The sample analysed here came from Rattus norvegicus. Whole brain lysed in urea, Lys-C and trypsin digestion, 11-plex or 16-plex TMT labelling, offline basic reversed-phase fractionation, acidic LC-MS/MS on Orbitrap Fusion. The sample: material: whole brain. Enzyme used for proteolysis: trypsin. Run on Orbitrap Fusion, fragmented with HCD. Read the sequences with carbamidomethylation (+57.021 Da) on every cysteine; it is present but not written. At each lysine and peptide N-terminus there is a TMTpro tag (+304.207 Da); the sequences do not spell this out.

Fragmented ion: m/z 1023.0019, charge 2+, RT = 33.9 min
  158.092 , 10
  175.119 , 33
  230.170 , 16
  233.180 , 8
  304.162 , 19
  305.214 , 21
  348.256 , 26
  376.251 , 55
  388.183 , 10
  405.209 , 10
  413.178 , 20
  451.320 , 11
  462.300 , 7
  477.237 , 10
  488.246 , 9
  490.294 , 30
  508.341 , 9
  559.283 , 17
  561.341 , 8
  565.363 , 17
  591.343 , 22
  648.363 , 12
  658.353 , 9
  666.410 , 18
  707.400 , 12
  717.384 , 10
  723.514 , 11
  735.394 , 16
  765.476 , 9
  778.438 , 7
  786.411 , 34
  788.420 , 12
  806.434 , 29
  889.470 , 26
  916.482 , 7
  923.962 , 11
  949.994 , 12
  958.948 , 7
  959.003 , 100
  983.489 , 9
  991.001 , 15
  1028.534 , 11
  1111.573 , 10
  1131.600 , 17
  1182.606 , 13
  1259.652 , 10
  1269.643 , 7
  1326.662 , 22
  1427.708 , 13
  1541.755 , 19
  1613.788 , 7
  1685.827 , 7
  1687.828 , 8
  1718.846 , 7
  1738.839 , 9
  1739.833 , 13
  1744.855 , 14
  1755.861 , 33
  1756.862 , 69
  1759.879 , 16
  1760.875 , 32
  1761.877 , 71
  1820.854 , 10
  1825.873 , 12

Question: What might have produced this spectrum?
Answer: ANTGSAM(ox)LEQVAM(ox)TER
Assignment confidence: 0.99

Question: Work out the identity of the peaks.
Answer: 376.251: b1, 786.411: y7-CH4SO, 175.119: y1, 490.294: b2, 806.434: b6, 889.470: b7-CH4SO, 348.256: a1, 591.343: b3, 305.214: whole tag, 304.162: y2, 1131.600: b9-CH4SO, 559.283: y5-CH4SO, 735.394: b5, 991.001: parent-CH4SO++, 788.420: b6-H2O, 648.363: b4, 707.400: a5, 1028.534: y9-CH4SO, 158.092: y1-NH3, 717.384: b5-H2O, 405.209: y3, 1259.652: b10-CH4SO, 388.183: y3-NH3, 658.353: y6-CH4SO, 488.246: y4-CH4SO, 462.300: a2, 778.438: a6